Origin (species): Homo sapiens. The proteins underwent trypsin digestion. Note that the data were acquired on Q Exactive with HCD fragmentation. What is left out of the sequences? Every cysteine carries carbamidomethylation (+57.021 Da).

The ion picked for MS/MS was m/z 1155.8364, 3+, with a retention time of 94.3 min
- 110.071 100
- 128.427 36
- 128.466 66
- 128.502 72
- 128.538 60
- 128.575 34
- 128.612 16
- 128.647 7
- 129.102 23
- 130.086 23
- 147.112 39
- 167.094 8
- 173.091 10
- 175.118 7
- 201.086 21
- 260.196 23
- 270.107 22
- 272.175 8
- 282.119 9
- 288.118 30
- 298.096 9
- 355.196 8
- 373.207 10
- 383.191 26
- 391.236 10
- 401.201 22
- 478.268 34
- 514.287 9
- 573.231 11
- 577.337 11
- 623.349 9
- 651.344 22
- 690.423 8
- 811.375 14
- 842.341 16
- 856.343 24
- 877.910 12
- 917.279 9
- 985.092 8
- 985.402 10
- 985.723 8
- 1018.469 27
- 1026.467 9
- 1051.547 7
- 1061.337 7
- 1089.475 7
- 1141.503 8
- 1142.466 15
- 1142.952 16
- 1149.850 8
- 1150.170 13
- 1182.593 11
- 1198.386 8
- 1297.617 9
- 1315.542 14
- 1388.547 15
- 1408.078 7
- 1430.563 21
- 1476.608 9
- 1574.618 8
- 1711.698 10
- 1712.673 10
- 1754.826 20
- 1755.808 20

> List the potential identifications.
1) AESLIHCSQCEN[+0.9840]SGHPSCLDMTMELVSMIK	90%

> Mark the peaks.
mz,ion
110.071,immonium H
129.102,y1-H2O
130.086,y1-NH3
147.112,y1
173.091,a2
201.086,b2
260.196,y2
270.107,b3-H2O
282.119,SGH internal
288.118,b3
298.096,HC internal
373.207,a4
383.191,b4-H2O
391.236,y3
401.201,b4
478.268,y4
514.287,b5
573.231,PSCLD internal
577.337,y5
623.349,a6
651.344,b6
690.423,y6
811.375,b7
856.343,b15²⁺
877.910,y15²⁺
1018.469,y18²⁺
1026.467,b9
1051.547,y9
1182.593,y10
1297.617,y11
1315.542,b11
1388.547,b24²⁺
1408.078,y24²⁺
1430.563,b12
1476.608,y25²⁺
1574.618,b14
1754.826,y15

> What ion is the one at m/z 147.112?
The ion y1 gives the peak at m/z 147.112; it corresponds to the last residue (K), charge 1+.

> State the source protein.
PHD finger protein 10 (PHF10, Q8WUB8), residues 395 to 424.

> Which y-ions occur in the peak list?
y1, y2, y3, y4, y5, y6, y9, y10, y11, y15, y18, y24 and y25.